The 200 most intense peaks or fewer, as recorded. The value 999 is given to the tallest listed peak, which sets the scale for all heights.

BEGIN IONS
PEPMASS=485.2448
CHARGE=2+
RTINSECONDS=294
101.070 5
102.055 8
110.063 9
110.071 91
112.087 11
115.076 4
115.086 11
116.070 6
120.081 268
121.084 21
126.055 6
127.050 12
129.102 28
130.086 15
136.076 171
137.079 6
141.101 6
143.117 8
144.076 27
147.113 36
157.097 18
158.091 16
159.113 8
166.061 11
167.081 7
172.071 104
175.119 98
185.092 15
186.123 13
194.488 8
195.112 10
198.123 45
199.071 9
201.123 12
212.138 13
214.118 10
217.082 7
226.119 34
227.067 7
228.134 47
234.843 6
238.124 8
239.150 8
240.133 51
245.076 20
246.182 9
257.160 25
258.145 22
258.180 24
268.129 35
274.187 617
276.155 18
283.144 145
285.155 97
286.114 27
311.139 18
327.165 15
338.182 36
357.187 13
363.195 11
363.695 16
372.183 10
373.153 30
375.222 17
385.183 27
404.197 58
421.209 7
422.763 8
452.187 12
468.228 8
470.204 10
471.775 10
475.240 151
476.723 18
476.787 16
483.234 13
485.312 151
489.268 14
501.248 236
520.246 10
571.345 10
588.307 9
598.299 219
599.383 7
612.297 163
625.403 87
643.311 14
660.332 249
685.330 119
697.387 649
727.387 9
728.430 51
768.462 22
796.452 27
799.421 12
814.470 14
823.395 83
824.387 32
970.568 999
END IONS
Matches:
1. NGLSPPPC[Carbamidomethyl]K - 99%
PTMs: carbamidomethylation on C8
Formula: C41H68N12O13S
Calculated monoisotopic mass: 968.4750 Da
Backbone bonds with an ion: 6 of 8
Peak identities: [(147.113, "y1"), (404.197, "y3"), (501.248, "y4"), (598.299, "y5"), (685.330, "y6"), (172.071, "b2"), (285.155, "b3"), (372.183, "b4"), (129.102, "y1-18"), (130.086, "y1-17"), (483.234, "y4-18"), (268.129, "b3-17"), (144.076, "a2"), (257.160, "a3"), (476.723, "parent-17(2+)")]

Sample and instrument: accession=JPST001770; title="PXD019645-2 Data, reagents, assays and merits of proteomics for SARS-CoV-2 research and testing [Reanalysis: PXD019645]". Proteolysis: trypsin. The data come from Orbitrap Fusion Lumos.